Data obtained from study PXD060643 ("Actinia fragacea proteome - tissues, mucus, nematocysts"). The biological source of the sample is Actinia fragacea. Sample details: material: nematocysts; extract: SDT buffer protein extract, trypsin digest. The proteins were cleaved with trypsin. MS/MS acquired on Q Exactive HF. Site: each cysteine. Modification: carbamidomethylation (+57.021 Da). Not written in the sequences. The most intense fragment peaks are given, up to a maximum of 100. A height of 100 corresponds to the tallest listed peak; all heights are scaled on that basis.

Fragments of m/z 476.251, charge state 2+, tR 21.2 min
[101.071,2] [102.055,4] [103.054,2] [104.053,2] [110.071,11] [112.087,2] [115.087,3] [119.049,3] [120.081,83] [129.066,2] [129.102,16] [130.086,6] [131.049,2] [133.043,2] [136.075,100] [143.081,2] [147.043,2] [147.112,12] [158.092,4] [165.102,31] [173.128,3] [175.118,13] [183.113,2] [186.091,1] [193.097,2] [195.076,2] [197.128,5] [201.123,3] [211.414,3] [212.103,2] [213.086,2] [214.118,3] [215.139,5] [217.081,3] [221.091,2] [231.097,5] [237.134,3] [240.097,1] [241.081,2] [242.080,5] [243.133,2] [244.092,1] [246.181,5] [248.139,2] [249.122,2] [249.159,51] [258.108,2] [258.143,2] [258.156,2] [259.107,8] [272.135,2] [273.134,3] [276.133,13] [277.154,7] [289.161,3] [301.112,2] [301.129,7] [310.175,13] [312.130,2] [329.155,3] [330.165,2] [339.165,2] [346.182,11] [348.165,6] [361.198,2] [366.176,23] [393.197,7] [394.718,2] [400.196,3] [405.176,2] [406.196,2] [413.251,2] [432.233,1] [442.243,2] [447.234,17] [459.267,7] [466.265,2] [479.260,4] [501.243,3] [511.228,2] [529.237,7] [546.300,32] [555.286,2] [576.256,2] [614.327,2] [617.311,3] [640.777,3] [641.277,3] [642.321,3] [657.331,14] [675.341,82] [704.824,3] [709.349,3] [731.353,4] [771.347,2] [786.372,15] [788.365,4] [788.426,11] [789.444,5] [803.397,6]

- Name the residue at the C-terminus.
  That is lysine (K).

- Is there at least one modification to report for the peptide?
  None to report.

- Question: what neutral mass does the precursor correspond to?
  950.487 Da = 2 × (m/z − 1.00728).

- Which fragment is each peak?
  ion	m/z
y1	147.112
y2	310.175
y3	447.234
y4	546.300
y5	675.341
y6	788.426
y6++	394.718
b2	277.154
b3	406.196
b5	642.321
y1-H2O	129.102
y1-NH3	130.086
y5-H2O	657.331
a2	249.159
a5	614.327
int(IE-CO)	215.139
int(VH)	237.134
int(IE)	243.133
int(HY-CO)	273.134
int(HY)	301.129
int(EVH-H2O)	348.165
int(EVH)	366.176
int(VHY)	400.196
int(IEVH)	479.260
int(EVHY)	529.237
Imm-E	102.055
Imm-H	110.071
Imm-Y	136.075

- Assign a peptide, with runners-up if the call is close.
  1) YIEVHYK (high, 99%)

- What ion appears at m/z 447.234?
  Ion: y3. m/z: 447.234. Corresponds to the last 3 residues (HYK), charge 1+.

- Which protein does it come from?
  L-rhamnose-binding lectin ELEL-1-like (LOC116292782, A0A6P8HLZ5, Actinia tenebrosa), residues 134 to 140.

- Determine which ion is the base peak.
  m/z 136.075 is due to Imm-Y, that is, the immonium ion of tyrosine.